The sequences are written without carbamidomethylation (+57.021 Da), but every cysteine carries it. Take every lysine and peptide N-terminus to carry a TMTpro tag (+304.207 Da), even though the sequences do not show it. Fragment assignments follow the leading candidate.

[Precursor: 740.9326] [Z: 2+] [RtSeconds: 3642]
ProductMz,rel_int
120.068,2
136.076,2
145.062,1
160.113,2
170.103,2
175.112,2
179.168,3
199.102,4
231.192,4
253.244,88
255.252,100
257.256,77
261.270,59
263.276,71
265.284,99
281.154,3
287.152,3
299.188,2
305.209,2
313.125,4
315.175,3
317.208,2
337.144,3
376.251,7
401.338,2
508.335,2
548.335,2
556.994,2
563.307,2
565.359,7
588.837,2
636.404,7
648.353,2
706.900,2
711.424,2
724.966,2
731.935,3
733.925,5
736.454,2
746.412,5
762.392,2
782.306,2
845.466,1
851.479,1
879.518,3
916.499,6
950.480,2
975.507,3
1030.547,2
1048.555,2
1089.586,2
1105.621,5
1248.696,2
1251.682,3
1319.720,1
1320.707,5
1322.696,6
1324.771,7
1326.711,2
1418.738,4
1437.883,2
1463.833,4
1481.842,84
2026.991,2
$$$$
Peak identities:
y2	565.359
y3	636.404
y6	879.518
y8	1105.621
b1	376.251
b5	746.412
b6	845.466
b7	916.499
b8	1030.547
y2-NH3	548.335
prec-H2O++	731.935
Likeliest peptide: APEGSVANK
Certainty: moderate, 80%
Also possible: another sequence or form, very low, 20%
Observed mass: 1479.851 Da

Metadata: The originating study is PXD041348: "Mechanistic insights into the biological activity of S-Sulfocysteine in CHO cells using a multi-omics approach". The sample is from Cricetulus griseus. Proteins were subjected to digestion with trypsin. Measured on timsTOF Pro.